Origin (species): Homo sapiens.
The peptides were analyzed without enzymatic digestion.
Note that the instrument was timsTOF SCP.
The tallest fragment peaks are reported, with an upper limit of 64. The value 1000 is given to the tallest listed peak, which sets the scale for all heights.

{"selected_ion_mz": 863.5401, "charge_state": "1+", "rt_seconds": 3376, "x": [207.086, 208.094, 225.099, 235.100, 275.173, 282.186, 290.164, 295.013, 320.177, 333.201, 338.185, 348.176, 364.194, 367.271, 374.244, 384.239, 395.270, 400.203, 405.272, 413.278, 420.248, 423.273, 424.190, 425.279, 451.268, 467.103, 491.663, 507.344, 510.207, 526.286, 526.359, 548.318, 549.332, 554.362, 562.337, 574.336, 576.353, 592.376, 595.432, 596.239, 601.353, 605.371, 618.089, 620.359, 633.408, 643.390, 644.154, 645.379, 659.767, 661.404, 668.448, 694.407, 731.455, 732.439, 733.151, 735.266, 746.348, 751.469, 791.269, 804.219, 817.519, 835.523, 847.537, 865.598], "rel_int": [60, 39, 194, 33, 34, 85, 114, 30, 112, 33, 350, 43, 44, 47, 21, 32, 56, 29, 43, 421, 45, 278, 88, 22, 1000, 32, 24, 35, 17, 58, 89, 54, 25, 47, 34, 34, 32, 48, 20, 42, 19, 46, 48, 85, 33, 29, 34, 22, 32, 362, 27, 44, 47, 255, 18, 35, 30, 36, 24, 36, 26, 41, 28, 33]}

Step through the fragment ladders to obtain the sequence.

Precursor m/z 863.5401 at 1+ works out to 862.533 Da neutral mass.

Reading the b ions from the N-terminus, with a proton (1.007) as the start:
b2 225.099: +224.092 = a gap consistent with H + S
b3 338.185: +113.086 = L/I
b4 451.268: +113.083 = L/I
b5 548.318: +97.050 = P
b6 661.404: +113.086 = L/I
b7 732.439: +71.035 = A
Spacing between the final b ion and MH+ minus water: 113.09 = L/I

What the steps support is <gap 224.092>LLPLAL; they leave the rest open. Each L may be isoleucine.

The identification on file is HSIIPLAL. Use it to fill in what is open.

HS weighs 224.091, for the gap of 224.092.
Whole peptide: calculated 862.528 Da, measured 862.533.

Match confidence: 99%
Marked peaks:
* 413.28 = y4
* 526.36 = y5
* 225.10 = b2
* 338.19 = b3
* 451.27 = b4
* 548.32 = b5
* 661.40 = b6
* 732.44 = b7
* 395.27 = y4-H2O
* 643.39 = b6-H2O
* 423.27 = a4
* 633.41 = a6
* 282.19 = int. PLA